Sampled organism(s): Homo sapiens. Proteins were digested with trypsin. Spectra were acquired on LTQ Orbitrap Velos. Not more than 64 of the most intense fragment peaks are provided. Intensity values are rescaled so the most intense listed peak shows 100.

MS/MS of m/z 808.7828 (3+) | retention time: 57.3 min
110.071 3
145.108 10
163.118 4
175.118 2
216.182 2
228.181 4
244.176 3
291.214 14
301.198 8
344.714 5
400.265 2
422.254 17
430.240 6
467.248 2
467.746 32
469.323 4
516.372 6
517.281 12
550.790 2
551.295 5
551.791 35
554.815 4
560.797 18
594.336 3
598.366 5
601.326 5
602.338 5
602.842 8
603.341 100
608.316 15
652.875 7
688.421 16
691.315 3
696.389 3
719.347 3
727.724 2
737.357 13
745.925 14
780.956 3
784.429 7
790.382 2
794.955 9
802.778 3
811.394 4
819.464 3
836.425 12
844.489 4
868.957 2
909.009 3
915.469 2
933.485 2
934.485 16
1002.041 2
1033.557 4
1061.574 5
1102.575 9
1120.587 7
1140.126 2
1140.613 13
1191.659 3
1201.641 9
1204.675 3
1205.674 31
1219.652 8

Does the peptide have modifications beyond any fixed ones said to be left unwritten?
Yes. Modification entry: an iTRAQ 4-plex tag on the N-terminus, an iTRAQ 4-plex tag on K2, an iTRAQ 4-plex tag on K11 and an iTRAQ 4-plex tag on K17.

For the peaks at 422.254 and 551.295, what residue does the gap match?
Peak-to-peak difference 129.041; matches glutamate (E), residue mass 129.043.

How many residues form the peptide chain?
It has 17 residues.

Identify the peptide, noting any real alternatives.
[iTRAQ4plex]-VK[iTRAQ4plex]GDMDVSVPK[iTRAQ4plex]VEGEMK[iTRAQ4plex]
Estimated confidence: 0.99

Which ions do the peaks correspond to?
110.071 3 none
145.108 10 cleaved tag
163.118 4 none
175.118 2 none
216.182 2 a1
228.181 4 none
244.176 3 b1
291.214 14 y1
301.198 8 none
344.714 5 b4++
400.265 2 none
422.254 17 y2
430.240 6 none
467.248 2 none
467.746 32 b6++
469.323 4 internal VPK[iTRAQ4plex]
516.372 6 b2
517.281 12 b7++
550.790 2 none
551.295 5 y3
551.791 35 b8-H2O++
554.815 4 y7++
560.797 18 b8++
594.336 3 y8-H2O++
598.366 5 internal PK[iTRAQ4plex]VE
601.326 5 b9-H2O++
602.338 5 none
602.842 8 none
603.341 100 y8++
608.316 15 y4
652.875 7 y9++
688.421 16 b4
691.315 3 none
696.389 3 y10++
719.347 3 y5-H2O
727.724 2 y16+++
737.357 13 y5
745.925 14 y11++
780.956 3 none
784.429 7 internal PK[iTRAQ4plex]VEGE
790.382 2 none
794.955 9 b11++
802.778 3 parent-H2O+++
811.394 4 none
819.464 3 b5
836.425 12 y6
844.489 4 b12++
868.957 2 y13++
909.009 3 b13++
915.469 2 none
933.485 2 none
934.485 16 b6
1002.041 2 b15++
1033.557 4 b7
1061.574 5 none
1102.575 9 b8-H2O
1120.587 7 b8
1140.126 2 none
1140.613 13 none
1191.659 3 a9
1201.641 9 b9-H2O
1204.675 3 none
1205.674 31 y8
1219.652 8 b9